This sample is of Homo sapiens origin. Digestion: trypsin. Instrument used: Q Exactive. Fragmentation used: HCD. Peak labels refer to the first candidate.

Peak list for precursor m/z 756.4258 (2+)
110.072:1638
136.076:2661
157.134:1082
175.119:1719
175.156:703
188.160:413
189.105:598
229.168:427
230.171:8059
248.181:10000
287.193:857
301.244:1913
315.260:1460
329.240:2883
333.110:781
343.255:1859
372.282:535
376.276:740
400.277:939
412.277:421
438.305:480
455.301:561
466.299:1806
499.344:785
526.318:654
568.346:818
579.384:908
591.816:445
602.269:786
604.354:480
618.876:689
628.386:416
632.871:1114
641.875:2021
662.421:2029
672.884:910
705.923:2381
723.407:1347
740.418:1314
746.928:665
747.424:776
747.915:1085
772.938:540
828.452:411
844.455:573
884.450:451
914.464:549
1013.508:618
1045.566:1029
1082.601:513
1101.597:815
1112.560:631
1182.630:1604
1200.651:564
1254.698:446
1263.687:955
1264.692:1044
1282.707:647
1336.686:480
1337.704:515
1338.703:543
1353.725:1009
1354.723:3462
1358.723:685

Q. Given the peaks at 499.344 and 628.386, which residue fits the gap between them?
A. The gap amounts to 129.042; the matching residue is glutamate (E) at residue mass 129.043.

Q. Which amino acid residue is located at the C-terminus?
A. R = arginine.

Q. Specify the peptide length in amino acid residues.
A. It contains 12 residues.

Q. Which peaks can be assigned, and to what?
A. 175.12 is y1, 884.45 is y8, 1013.51 is y9, 1112.56 is y10, 287.19 is b1, 400.28 is b2, 499.34 is b3, 628.39 is b4, 844.46 is b6, 1101.60 is b9, 1200.65 is b10, 1337.70 is b11, 372.28 is a2, 747.42 is prec-H2O++, 747.92 is prec-NH3++, 110.07 is imm H, 230.17 is tag ion, 1338.70 is b11 isotope

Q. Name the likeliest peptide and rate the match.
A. [+229.1629]-GIVEESVTGVHR - 99%

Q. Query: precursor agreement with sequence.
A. Calc. m/z 756.4226, error +4.2 ppm.

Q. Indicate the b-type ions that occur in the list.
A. b1, b2, b3, b4, b6, b9, b10 and b11.

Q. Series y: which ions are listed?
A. y1, y8, y9 and y10.